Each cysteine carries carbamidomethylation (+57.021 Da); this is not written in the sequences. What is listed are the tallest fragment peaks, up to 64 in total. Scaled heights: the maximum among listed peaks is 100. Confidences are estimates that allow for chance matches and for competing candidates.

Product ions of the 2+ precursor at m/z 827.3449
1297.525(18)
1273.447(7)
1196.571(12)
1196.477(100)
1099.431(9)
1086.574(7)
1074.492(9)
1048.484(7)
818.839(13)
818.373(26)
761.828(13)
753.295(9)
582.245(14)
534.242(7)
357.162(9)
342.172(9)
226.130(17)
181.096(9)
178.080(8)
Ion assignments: 1196.477 y9 | 1297.525 y10 | 582.245 y4 | 761.828 y12^2+ | 818.839 p-NH3^2+ | 357.162 b3 | 1099.431 y8
Match: MPQTPSEWDEYDR [good, 90%]
Modifications: none
Molecular formula: C71H100N18O26S
Calculated monoisotopic mass: 1652.6777 Da
Mass error: -1.5 ppm
Matched intensity: 58%
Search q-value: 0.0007
Protein: Innexin (inx, A0A075A425)
Position in protein: 88-100
Organism: Opisthorchis viverrini
Measured neutral mass: 1652.675 Da

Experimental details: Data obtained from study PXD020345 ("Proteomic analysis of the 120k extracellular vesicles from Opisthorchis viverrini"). Sample: Opisthorchis viverrini. Sample details: material: 120k extracellular vesicles from adult worm excretory/secretory products; medium: RPMI 1640 with 1% glucose; extract: intravesicular cargo proteins (sonication release); fraction: gel slice 2. The peptides come from proteins digested with trypsin. Mass spectrometer: TripleTOF 6600.